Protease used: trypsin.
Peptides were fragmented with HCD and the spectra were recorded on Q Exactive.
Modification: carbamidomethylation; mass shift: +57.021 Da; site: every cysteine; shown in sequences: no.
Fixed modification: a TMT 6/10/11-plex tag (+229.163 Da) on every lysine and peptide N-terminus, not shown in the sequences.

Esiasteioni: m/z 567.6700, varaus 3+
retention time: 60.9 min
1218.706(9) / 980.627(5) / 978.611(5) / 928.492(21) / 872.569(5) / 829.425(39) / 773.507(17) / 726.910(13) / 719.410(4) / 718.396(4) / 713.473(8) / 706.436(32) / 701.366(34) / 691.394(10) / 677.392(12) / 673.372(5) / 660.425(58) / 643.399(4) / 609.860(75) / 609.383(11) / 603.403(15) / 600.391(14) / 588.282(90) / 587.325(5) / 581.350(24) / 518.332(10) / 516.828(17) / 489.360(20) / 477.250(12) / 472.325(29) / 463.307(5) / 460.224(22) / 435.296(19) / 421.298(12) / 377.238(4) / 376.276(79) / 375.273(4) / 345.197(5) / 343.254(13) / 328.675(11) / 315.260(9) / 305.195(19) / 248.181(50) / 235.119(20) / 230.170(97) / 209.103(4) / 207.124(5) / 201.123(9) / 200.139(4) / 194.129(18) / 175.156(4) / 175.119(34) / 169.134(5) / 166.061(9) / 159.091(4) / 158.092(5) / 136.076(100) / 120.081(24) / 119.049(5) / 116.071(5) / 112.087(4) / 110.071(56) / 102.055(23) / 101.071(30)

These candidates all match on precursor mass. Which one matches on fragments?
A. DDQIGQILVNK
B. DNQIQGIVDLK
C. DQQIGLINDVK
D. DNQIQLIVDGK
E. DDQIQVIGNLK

It is E, DDQIQVIGNLK. For the b and y ions, the match counts are 5 for A, 3 for B, 2 for C, 2 for D and 12 for E.

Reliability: 99%
Annotated peaks:
101.071	immonium Q
230.170	intact tag
345.197	b1
376.276	y1
460.224	b2
489.360	y2
588.282	b3
603.403	y3
643.399	y4-NH3
660.425	y4
673.372	a4
701.366	b4
773.507	y5
829.425	b5
872.569	y6
928.492	b6